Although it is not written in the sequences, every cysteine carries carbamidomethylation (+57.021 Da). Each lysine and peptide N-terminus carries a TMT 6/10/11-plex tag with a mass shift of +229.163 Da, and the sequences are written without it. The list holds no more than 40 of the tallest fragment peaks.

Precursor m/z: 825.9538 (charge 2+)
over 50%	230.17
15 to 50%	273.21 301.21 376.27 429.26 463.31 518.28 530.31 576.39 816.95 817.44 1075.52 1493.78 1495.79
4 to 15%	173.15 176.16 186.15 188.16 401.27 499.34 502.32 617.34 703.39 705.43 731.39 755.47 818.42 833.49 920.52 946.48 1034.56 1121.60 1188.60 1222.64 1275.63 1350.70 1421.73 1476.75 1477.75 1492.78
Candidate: AQTSNSQEISK
Probability: 99%
Next best: none
Mods: only the fixed ones
Calculated mass: 1649.8990 Da
Error: -3.6 ppm
Backbone bonds with an ion: 10 of 10
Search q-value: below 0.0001
Residues the ladder does not order: none
Peak annotations:
230.17,tag ion
273.21,a1+
301.21,b1+
376.27,y1+
401.27,a2+
429.26,b2+
463.31,y2+
502.32,a3+
530.31,b3+
576.39,y3+
617.34,b4+
703.39,a5+
705.43,y4+
731.39,b5+
816.95,p-H2O++
817.44,p-NH3++
818.42,b6+
833.49,y5+
920.52,y6+
946.48,b7+
1034.56,y7+
1075.52,b8+
1121.60,y8+
1188.60,b9+
1222.64,y9+
1275.63,b10+
1350.70,y10+

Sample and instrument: Material from Mus musculus was analysed. Conditions of this sample: material: CD4+ T cell blasts; extract: streptavidin affinity purification; mixed: p110δ-AviTag vs control pull-down, unstimulated vs TCR-stimulated. Cleavage enzyme: trypsin. The instrument was Q Exactive Plus, and the fragmentation method was HCD.